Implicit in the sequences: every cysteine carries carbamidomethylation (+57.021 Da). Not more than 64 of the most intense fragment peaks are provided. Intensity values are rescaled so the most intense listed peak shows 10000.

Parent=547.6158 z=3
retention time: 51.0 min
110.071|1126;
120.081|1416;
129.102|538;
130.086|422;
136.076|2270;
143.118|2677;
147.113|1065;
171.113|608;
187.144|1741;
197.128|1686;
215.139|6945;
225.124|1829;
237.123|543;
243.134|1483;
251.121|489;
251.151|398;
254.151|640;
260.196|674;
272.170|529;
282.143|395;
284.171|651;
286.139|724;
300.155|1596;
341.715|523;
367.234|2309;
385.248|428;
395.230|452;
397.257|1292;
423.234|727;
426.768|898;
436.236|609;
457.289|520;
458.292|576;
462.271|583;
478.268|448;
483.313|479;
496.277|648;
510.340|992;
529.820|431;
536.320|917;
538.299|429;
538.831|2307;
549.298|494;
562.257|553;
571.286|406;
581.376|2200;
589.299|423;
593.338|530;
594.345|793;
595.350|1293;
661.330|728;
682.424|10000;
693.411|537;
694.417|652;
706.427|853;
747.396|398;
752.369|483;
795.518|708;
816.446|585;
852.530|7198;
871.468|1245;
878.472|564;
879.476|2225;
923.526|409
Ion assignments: y1 +K 147.11, y2 +H 284.17, y4 +YD 562.26, y5 +V 661.33, y7 +PL 871.47, y7++ 436.24, y1-H2O 129.10, y1-NH3 130.09, b2-NH3 225.12, b5-H2O 589.30, imm H 110.07, imm Y 136.08
Ranked matches:
1. QLTYTYPLVYDHK - 90%
Modified residues: none
Calculated monoisotopic mass: 1639.8246 Da
Precursor mass error: +0.6 ppm
Bond coverage: 5 of 12
Observed mass: 1639.826 Da
Order not shown by the fragments: Q1-Y6, P7-L8, Y10-D11
Further peaks fit a co-eluting peptide: ELGITALHIK (2+, m/z 547.83): b2 243.13, y2 260.20, b3 300.16, y3 397.26, y4 510.34, y5 581.38, y6 682.42, y8 852.53

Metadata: Species sampled: Mus musculus. Sample conditions: material: primary myoblasts; genotype: floxed control (Tnf flox); time: 2 days differentiation; extract: cytoplasmic protein fraction. Enzyme used for proteolysis: trypsin. Fragmentation was carried out by HCD, with Orbitrap Exploris 480 as the instrument.